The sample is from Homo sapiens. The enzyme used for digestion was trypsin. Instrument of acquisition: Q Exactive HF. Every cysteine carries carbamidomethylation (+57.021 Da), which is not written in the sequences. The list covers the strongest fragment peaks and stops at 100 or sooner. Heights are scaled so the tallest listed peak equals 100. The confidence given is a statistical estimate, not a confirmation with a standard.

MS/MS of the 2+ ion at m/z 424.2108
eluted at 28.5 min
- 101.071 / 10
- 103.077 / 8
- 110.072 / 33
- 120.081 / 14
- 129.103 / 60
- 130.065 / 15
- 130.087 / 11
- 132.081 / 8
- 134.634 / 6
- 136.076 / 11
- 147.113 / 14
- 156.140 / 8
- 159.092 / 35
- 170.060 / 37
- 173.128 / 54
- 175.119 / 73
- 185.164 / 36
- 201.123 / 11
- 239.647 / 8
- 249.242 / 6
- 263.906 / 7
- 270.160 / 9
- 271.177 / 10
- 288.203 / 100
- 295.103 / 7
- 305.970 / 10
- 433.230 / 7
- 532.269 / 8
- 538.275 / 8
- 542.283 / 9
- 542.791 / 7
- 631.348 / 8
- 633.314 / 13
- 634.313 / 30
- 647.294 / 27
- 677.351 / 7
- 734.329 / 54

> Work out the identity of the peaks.
- 173.128: a2
- 175.119: y1
- 201.123: b2
- 271.177: y2-NH3
- 288.203: y2
- 532.269: y4
- 647.294: y5
- 734.329: y6

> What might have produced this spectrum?
LSDEDIR (secure)

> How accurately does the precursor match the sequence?
Expected m/z 424.2114; deviation -1.5 ppm.

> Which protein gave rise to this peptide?
Cytochrome P450 4F2 (CYP4F2, P78329), residues 313 to 319; number of other genes with the same peptide: 6.

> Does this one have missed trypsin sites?
No site was missed.